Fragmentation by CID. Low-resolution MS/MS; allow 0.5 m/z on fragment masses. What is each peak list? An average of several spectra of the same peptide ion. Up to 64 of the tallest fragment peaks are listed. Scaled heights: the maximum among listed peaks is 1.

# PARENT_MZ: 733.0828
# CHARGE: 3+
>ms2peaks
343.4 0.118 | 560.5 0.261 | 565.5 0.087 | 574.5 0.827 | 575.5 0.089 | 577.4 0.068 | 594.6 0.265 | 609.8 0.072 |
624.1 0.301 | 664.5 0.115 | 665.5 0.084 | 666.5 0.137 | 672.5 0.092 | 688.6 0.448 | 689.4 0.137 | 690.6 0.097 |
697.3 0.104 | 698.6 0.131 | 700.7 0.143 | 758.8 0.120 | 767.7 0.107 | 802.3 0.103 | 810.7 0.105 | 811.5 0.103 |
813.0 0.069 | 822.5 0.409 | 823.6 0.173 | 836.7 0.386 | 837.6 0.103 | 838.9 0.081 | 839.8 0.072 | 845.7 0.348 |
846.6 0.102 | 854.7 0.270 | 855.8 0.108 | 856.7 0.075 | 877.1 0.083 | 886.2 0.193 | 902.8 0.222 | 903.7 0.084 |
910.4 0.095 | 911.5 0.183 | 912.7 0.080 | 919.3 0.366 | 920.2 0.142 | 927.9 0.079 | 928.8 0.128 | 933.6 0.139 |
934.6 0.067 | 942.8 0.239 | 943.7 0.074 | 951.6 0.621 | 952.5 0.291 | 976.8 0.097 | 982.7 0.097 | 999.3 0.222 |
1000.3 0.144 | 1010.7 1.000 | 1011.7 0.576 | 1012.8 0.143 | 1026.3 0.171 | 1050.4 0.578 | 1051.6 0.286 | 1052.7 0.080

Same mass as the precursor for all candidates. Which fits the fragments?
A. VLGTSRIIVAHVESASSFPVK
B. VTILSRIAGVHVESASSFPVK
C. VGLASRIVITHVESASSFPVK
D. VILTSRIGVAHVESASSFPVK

B - VTILSRIAGVHVESASSFPVK.

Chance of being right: 0.99
Fragment matches: 343.4: y3+; 577.4: y5+; 664.5: y6+; 822.5: y8+; 951.6: y9+; 594.6: y11++; 672.5: y13++; 886.2: y17++; 942.8: y18++; 999.3: y19++; 911.5: b9+; 1010.7: b10+; 574.5: b11++; 624.1: b12++; 688.6: b13++; 767.7: b15++; 927.9: b18++; 976.8: b19++; 1026.3: b20++; 845.7: b17-H2O++; 919.3: b18-H2O++; 854.7: b8+ or b17++; 933.6: y9-H2O+ or y18-H2O++; 823.6: y8+ isotope; 952.5: y9+ isotope; 1011.7: b10+ isotope